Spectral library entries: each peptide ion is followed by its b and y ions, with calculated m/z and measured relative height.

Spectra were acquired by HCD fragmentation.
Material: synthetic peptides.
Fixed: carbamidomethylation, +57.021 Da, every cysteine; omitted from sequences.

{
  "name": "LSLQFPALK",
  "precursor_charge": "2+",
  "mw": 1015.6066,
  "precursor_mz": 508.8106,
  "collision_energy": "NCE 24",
  "mz": [147.113,201.123,260.197,314.207,331.234,352.211,408.753,428.287,442.266,452.269,575.355,589.334,686.387,703.414,757.424,816.498,870.508,903.530],
  "abundance": [135,596,48,49,97,54,939,393,186,154,911,81,142,967,33,999,66,884],
  "annotation": ["y1","b2","y2","b3","y3","y6++","y7++","y4","b4","y8++","y5","b5","b6","y6","b7","y7","b8","y8"]
}

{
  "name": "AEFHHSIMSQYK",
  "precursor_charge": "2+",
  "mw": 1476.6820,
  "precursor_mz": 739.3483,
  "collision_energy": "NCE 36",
  "mz": [147.113,201.087,310.176,411.698,485.214,497.245,525.267,565.774,622.273,656.307,666.296,709.305,769.391,822.389,856.423,953.430,993.482,1040.462,1168.520],
  "abundance": [854,285,999,99,507,112,398,108,449,358,131,523,92,144,648,127,946,104,98],
  "annotation": ["y1","b2","y2","b7++","b4","y8++","y4","y9++","b5","y5","b11++","b6","y6","b7","y7","b8","y8","b9","b10"]
}

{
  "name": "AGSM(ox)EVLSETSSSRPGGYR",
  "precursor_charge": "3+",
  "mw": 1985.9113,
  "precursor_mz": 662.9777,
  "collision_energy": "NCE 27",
  "mz": [129.066,175.119,216.098,363.133,396.709,440.225,483.741,492.176,534.265,549.278,598.786,642.302,698.844,704.328,748.379,812.900,886.418,929.934,958.444],
  "abundance": [24,19,37,55,13,21,29,48,85,27,103,719,999,53,488,532,88,54,21],
  "annotation": ["b2","y1","b3","b4","y7++","y8++","y9++","b5","y10++","y5","y11++","y12++","y13++","b7","y14++","y15++","y16++","y17++","y18++"]
}

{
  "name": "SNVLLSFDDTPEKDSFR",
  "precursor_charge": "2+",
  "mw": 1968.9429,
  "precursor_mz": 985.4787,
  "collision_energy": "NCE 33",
  "mz": [175.119,202.082,301.151,322.187,409.219,414.235,490.246,524.246,527.319,547.759,605.273,614.351,652.341,678.807,722.323,778.865,781.373,781.384,835.407,876.446,878.437,884.941,979.484,991.473,1092.521,1094.511,1209.538,1356.607,1443.639,1556.723,1561.738,1669.807,1768.875],
  "abundance": [43,628,999,21,235,339,16,72,77,10,15,31,76,30,96,72,14,14,69,7,215,20,227,3,5,133,153,146,349,162,7,41,4],
  "annotation": ["y1","b2","b3","y2","y3","b4","y8++","y4","b5","y9++","y10++","b6","y5","y11++","y12++","y13++","b14++","y6","y14++","b8","y7","y15++","y8","b9","b10","y9","y10","y11","y12","y13","b14","y14","y15"]
}

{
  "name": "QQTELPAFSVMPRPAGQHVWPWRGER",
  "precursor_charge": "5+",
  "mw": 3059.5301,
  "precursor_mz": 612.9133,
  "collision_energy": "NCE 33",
  "mz": [175.119,181.095,257.124,358.172,361.183,400.712,408.212,493.751,525.936,543.286,600.299,610.320,611.815,654.001,687.023,704.355,716.034,765.057,768.389,788.400,788.736,800.416,821.087,858.781,986.495],
  "abundance": [156,13,79,31,20,38,27,121,13,81,107,371,106,362,366,41,890,999,65,101,635,49,481,32,44],
  "annotation": ["y1","y3++","b2","b3","y3","y6++","y9+++","y7++","y13+++","y8++","b5","y15+++","y9++","y16+++","y17+++","y11++","y18+++","y19+++","b7","y13++","y20+++","y6","y21+++","y22+++","y7"]
}

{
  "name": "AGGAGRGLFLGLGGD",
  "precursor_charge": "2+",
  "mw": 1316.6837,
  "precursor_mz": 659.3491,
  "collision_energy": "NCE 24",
  "mz": [129.066,134.045,186.087,191.066,248.088,257.124,314.146,361.172,394.214,418.193,450.756,470.247,479.267,531.277,535.809,564.320,566.809,592.830,595.320,623.831,640.353,678.346,787.421,848.451,900.505,957.526,1004.552,1061.574,1070.611,1127.632,1132.611,1189.632],
  "abundance": [12,372,46,206,999,49,11,337,28,842,68,125,606,459,496,517,26,254,58,28,419,240,482,16,883,697,12,67,631,84,5,10],
  "annotation": ["b2","y1","b3","y2","y3","b4","b5","y4","b9++","y5","b10++","b6","b11++","y6","b12++","b13++","y12++","b14++","y13++","y14++","b8","y7","b9","y9","b10","b11","y10","y11","b12","b13","y12","y13"]
}

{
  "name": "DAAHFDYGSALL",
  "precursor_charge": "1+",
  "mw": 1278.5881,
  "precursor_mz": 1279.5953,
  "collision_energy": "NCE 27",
  "mz": [395.167,542.236,657.263,820.326,877.348,885.435,964.380,1022.494,1035.417,1093.531,1148.501,1164.568],
  "abundance": [414,498,483,566,316,56,380,222,659,112,999,89],
  "annotation": ["b4","b5","b6","b7","b8","y8","b9","y9","b10","y10","b11","y11"]
}

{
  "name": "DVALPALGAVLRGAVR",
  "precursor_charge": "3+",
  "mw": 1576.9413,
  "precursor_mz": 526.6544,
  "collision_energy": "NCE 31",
  "mz": [175.119,215.103,286.140,399.224,402.246,421.272,449.783,506.325,541.843,590.370,646.912,682.430,898.558],
  "abundance": [16,148,219,18,3,1,20,20,27,999,96,387,2],
  "annotation": ["y1","b2","b3","b4","y4","y8++","y9++","y10++","y11++","y12++","y13++","y14++","y9"]
}

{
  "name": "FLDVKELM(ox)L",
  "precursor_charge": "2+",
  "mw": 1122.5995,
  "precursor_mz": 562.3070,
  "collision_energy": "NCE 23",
  "mz": [132.102,261.160,279.137,376.187,392.221,423.242,432.231,475.255,488.773,496.760,603.350,649.359,748.427,845.477,863.454,976.538,992.512],
  "abundance": [49,375,82,122,11,20,3,45,19,222,9,117,103,122,999,97,102],
  "annotation": ["y1","b2","y2","b3","y3","b7++","y7++","b4","y8++","b8++","b5","y5","y6","b7","y7","y8","b8"]
}

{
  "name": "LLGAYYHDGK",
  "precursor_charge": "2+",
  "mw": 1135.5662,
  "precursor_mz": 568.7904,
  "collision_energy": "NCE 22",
  "mz": [147.113,204.134,227.175,284.197,319.161,355.234,391.677,427.196,455.706,512.248,518.297,619.283,681.361,782.347,818.420,853.384,910.405,933.446,990.468,1023.489],
  "abundance": [13,136,471,97,51,94,6,12,523,338,40,115,14,205,29,66,999,97,7,61],
  "annotation": ["y1","y2","b2","b3","y3","b4","y6++","y7++","y8++","y9++","b5","y5","b6","y6","b7","y7","y8","b8","b9","y9"]
}

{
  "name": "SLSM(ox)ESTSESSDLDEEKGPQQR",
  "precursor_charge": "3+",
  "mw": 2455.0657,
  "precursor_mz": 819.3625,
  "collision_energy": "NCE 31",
  "mz": [175.119,201.123,288.155,303.178,357.206,421.728,435.191,486.249,528.289,543.762,564.233,585.310,600.304,657.818,701.334,713.405,744.850,809.371,842.448,852.887,903.411,946.927,971.490,1011.448,1084.966,1086.517,1128.482,1199.601,1314.628,1488.693],
  "abundance": [142,417,170,50,60,47,47,73,202,68,54,766,181,84,146,247,391,278,166,730,683,999,232,828,137,165,356,194,78,118],
  "annotation": ["y1","b2","b3","y2","y6++","y7++","b4","y8++","y4","y9++","b5","y5","y10++","y11++","y12++","y6","y13++","y14++","y7","y15++","y16++","y17++","y8","y18++","y19++","y9","y20++","y10","y11","y13"]
}

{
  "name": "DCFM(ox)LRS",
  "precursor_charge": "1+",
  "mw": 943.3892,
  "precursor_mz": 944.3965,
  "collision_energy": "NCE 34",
  "mz": [262.151,276.065,375.235,423.133,570.169,829.370,839.354],
  "abundance": [182,999,424,960,352,598,122],
  "annotation": ["y2","b2","y3","b3","b4","y6","b6"]
}

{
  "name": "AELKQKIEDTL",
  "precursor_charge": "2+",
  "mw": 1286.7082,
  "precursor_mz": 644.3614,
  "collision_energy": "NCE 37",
  "mz": [132.102,201.087,233.150,314.171,348.177,349.713,406.255,442.266,470.777,487.779,528.290,544.322,570.325,578.814,590.303,718.398,811.504,846.457,940.546,974.552,1055.573,1087.636,1156.621],
  "abundance": [184,999,374,113,25,12,43,63,112,89,122,34,261,28,18,169,94,127,94,234,53,76,24],
  "annotation": ["y1","b2","y2","b3","y3","b6++","b7++","b4","b8++","y8++","b9++","y9++","b5","b10++","y5","y6","b7","y7","b8","y8","b9","y9","b10"]
}